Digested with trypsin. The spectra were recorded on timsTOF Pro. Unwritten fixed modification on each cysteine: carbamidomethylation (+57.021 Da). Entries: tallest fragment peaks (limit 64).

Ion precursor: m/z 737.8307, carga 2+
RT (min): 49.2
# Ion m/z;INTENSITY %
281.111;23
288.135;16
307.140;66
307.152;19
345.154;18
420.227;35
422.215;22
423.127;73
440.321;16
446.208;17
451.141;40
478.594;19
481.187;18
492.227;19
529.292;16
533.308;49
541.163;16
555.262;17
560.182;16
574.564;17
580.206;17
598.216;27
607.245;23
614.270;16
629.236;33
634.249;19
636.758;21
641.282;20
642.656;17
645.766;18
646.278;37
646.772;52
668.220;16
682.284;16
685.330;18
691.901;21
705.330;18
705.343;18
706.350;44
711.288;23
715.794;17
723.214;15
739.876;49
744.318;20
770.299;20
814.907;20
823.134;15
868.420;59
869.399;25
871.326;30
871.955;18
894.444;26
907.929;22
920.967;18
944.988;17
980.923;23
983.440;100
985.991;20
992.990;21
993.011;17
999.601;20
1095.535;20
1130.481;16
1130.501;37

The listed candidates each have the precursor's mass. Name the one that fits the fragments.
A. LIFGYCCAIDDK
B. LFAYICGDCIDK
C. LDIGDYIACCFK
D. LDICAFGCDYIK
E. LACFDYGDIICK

E; LACFDYGDIICK. Number of matched b and y ions: 0 for A, 0 for B, 0 for C, 0 for D and 10 for E.

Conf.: confident
Ions assigned: y(2) at 307.140, b(3) at 345.154, y(3) at 420.227, int. CFD at 423.127, int. DYGD at 451.141, b(4) at 492.227, y(4) at 533.308, b(5) at 607.245, y(10)-H2O(2+) at 636.758, y(10)(2+) at 645.766, y(6) at 705.343, b(6) at 770.299, y(7) at 868.420, y(8) at 983.440, y(9) at 1130.501